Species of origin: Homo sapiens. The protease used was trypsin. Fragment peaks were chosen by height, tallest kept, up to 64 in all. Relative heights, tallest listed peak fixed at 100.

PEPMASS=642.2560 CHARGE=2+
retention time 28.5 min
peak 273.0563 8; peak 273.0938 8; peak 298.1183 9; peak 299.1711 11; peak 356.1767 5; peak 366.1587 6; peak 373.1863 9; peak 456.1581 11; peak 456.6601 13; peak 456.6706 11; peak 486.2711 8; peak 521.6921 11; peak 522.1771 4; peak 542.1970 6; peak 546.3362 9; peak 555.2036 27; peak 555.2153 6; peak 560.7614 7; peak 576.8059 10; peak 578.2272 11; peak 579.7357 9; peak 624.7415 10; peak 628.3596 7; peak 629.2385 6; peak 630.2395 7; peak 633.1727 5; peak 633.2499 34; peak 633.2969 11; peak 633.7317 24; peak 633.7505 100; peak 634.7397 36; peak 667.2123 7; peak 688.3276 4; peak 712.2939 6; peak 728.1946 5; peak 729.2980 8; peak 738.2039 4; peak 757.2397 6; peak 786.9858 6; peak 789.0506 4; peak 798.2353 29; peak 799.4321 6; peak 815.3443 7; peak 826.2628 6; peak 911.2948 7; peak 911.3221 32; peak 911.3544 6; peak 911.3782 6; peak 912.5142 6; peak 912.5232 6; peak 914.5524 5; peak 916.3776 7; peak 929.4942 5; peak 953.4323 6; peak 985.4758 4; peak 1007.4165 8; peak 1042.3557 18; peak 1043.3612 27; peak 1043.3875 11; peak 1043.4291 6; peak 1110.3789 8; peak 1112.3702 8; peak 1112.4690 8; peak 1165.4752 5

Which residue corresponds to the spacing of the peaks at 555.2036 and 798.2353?
It works out to 243.0317, which fits tyrosine (Y) with phosphorylation (residue mass 243.0297).

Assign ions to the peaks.
373.19 = b3, 456.16 = y5^2, 486.27 = b4, 521.69 = y6^2, 555.20 = y3, 578.23 = y7^2, 633.25 = precursor-18^2, 633.75 = precursor-17^2, 729.30 = b5, 798.24 = y4, 911.32 = y5, 1042.36 = y6

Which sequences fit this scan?
QLMLY(ph)Y(ph)HR (confident, 99%)

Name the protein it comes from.
Cilia- and flagella-associated protein 298 (CFAP298, P57076), residues 241 to 248.

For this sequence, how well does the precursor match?
Computed m/z 642.2558, giving +0.3 ppm error.